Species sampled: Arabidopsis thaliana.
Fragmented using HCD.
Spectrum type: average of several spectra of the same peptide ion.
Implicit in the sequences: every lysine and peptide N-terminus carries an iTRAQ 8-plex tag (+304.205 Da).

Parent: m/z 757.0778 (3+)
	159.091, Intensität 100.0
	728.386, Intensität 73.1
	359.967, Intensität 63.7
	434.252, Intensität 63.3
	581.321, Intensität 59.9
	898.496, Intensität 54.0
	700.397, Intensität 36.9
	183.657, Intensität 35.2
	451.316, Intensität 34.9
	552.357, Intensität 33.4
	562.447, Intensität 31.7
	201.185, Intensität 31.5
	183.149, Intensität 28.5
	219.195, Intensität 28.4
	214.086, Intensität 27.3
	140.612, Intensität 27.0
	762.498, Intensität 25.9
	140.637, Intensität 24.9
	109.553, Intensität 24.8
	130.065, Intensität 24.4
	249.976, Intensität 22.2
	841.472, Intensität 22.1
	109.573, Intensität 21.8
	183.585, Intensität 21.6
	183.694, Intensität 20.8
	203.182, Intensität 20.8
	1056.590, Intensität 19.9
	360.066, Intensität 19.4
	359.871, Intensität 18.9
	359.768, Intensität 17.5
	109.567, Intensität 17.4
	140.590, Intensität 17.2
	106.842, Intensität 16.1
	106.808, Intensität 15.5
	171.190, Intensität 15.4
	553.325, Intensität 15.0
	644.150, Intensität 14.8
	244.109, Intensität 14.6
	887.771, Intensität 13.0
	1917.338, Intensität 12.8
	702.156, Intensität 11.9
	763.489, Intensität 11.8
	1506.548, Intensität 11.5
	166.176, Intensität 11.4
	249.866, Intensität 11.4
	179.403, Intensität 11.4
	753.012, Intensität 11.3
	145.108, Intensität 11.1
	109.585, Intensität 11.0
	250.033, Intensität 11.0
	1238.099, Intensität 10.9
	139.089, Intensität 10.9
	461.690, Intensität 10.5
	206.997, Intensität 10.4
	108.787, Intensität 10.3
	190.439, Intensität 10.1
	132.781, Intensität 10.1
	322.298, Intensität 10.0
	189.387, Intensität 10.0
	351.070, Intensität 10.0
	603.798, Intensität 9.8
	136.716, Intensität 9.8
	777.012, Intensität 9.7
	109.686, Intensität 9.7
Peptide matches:
1. EFFLGWFM(ox)EPLTK, favoured
2. EFFLGW(ox)FMEPLTK, outside chance
Positional isomers that this scan does not fully resolve.
Peak identities (first sequence): 159.09 = immonium W, 728.39 = b3, 434.25 = b1, 581.32 = b2, 898.50 = b5, 700.40 = a3, 451.32 = y1, 552.36 = y2, 762.50 = y4, 841.47 = b4, 553.33 = a2, 763.49 = y4 M+1